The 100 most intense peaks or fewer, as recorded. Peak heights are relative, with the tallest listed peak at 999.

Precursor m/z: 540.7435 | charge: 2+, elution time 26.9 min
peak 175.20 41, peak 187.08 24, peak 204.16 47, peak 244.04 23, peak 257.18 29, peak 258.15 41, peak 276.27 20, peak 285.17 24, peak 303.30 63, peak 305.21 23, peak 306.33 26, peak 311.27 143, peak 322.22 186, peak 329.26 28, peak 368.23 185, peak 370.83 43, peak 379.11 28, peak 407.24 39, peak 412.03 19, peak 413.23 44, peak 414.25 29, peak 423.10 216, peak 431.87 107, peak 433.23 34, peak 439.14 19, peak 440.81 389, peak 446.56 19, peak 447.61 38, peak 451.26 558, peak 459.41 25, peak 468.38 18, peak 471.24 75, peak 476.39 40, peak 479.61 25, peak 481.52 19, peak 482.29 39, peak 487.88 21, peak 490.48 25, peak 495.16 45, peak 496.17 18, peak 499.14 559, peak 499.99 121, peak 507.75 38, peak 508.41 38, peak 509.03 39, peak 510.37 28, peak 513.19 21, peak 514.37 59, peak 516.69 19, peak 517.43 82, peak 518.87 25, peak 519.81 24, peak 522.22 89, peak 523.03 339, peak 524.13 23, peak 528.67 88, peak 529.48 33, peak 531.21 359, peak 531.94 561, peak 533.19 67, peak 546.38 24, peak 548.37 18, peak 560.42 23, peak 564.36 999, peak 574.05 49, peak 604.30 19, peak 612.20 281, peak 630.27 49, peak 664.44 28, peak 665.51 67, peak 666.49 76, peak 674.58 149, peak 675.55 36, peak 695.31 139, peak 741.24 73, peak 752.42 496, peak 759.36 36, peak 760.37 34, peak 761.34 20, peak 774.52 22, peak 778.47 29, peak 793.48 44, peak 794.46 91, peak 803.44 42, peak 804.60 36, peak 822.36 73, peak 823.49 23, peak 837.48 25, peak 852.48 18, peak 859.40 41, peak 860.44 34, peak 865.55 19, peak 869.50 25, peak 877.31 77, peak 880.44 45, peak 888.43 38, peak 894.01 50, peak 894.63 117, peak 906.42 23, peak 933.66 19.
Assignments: y1 +R (175.20); y2 +M(+15.99) (322.22); y3 +E (451.26); y4 +L (564.36); y5 +M (695.31); y6 +G (752.42); y7 +Q (880.44); y7^2+ (440.81); b3 +EAQ (329.26); b5 +GM (517.43); b6 +L (630.27); b7 +E (759.36); b8 +M(+15.99) (906.42); y2-NH3 (305.21); y3-H2O (433.23); y4-H2O (546.38); y7-H2O^2+ (431.87); b3-H2O (311.27); b4-H2O (368.23); b8-H2O (888.43); precursor-H2O^2+ (531.94)
Candidate sequences:
- EAQGMLEM(+15.99)R 0.99
Modified residues: oxidation on M8
Molecular formula: C42H73N13O16S2
Calculated mass: 1079.4740 Da
Backbone bonds with an ion: 7 of 8
Species: Bacteroides thetaiotaomicron
Precursor neutral mass: 1079.472 Da
Stretches of unproven order: E1-A2

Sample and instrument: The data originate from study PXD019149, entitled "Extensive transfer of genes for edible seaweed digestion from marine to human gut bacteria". Sample from Bacteroides thetaiotaomicron. The sample: strain: 3731. Proteins were cut into peptides with trypsin. Fragmentation was carried out by CID, with LTQ Orbitrap Classic as the instrument. Expect fragment mass errors of up to 0.5 m/z.